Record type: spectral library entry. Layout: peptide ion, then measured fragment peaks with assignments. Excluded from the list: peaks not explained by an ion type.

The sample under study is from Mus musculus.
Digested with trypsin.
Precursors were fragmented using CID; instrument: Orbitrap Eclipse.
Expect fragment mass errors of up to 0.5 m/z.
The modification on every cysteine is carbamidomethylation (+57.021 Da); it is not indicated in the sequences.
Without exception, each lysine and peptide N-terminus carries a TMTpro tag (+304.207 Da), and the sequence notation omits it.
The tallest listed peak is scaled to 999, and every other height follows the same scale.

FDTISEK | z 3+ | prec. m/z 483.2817
451.33 / 999 (y1)
334.25 / 821 (y3^2+)
781.38 / 510 (b4)
434.92 / 353 (b5^2+)
668.54 / 343 (b3)
667.35 / 241 (y3)
580.54 / 233 (y2)
425.81 / 223 (b5-H2O^2+)
477.35 / 143 (parent-H2O^3+)
782.50 / 109 (b4 isotope)
290.82 / 104 (y2^2+)
432.38 / 66 (y5-H2O^2+)
868.50 / 66 (b5)
Probability correct: 0.99

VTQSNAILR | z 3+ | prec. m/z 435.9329
453.28 / 999 (b6^2+)
401.31 / 594 (y3)
472.34 / 560 (y4)
430.00 / 511 (parent-H2O^3+)
408.87 / 487 (b5-H2O^2+)
360.84 / 399 (b4^2+)
418.02 / 370 (b5^2+)
404.26 / 360 (b1)
509.99 / 266 (b7^2+)
288.18 / 262 (y2)
317.32 / 255 (b3^2+)
566.31 / 163 (b8^2+)
402.32 / 156 (y3 isotope)
337.30 / 140 (y6^2+)
505.37 / 116 (b2)
720.49 / 116 (b4)
442.77 / 107 (y8-H2O^2+)
175.24 / 100 (y1)
293.70 / 86 (y5^2+)
473.34 / 77 (y4 isotope)
Probability correct: 0.99